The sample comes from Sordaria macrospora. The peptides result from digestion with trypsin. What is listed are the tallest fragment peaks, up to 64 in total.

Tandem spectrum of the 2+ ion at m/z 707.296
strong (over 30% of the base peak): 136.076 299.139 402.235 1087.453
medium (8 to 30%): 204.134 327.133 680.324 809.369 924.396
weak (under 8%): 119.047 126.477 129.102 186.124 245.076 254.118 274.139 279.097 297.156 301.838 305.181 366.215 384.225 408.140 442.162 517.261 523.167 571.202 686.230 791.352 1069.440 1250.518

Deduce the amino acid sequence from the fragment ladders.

A neutral mass of 1412.577 Da follows from the precursor at m/z 707.296 with charge 2+.

The y-ion series, read from the C-terminus, with a start of 19.018 (water plus a proton):
y2 204.134: +185.116 = tentatively G + K, order unknown
y3 305.181: +101.047 = T
y4 402.235: +97.054 = P
y5 517.261: +115.026 = D
y6 680.324: +163.063 = Y
y7 809.369: +129.045 = E
y8 924.396: +115.027 = D
y9 1087.453: +163.057 = Y
y10 1250.518: +163.065 = Y
Last y ion to MH+: 163.07 = Y

These steps get as far as YYYDEYDPT(185.116 Da), leaving the gaps open.

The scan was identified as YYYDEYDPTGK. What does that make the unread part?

185.116 = GK (calculated 185.116)
Peptide mass: 1412.577 Da (calculated).

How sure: firm, 99%
Fragment assignments: 129.102 = y1-H2O, 136.076 = Y immonium, 186.124 = y2-H2O, 204.134 = y2, 245.076 = int DE, 279.097 = int YD, 299.139 = a2, 305.181 = y3, 327.133 = b2, 384.225 = y4-H2O, 402.235 = y4, 408.140 = int YDE, 442.162 = int YYD, 517.261 = y5, 523.167 = int DEYD, 571.202 = int YYDE, 680.324 = y6, 791.352 = y7-H2O, 809.369 = y7, 924.396 = y8, 1069.440 = y9-H2O, 1087.453 = y9, 1250.518 = y10